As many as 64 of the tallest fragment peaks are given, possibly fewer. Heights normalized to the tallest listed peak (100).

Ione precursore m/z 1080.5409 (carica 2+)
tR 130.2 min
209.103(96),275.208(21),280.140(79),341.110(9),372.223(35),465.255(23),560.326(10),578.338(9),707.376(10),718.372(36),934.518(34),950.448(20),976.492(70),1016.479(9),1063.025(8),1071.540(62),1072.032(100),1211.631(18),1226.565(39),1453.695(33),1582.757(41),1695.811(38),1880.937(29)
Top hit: AHAGKLENIFETMGQEEKK
Match probability: 0.99
Theoretical neutral mass: 2159.0681 Da; Backbone bonds with an ion: 9 of 18; Source protein: Translation initiation factor IF-2 (infB, Q88DV7); Residues: 626-644; Organism: Pseudomonas putida
Interpreted peaks: 209.10 = b(2), 275.21 = y(2), 280.14 = b(3), 465.26 = b(5), 560.33 = b(6)-H2O, 578.34 = b(6), 707.38 = b(7), 718.37 = y(6), 934.52 = b(9), 950.45 = y(8), 976.49 = y(17)²⁺, 1071.54 = prec-H2O²⁺, 1072.03 = prec-NH3²⁺, 1226.57 = y(10), 1453.70 = y(12), 1582.76 = y(13), 1695.81 = y(14), 1880.94 = y(16)

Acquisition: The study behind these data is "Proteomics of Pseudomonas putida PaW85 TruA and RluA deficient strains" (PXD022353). The material is from Pseudomonas putida KT2440. Enzyme: trypsin. Instrument for these spectra: LTQ Orbitrap XL.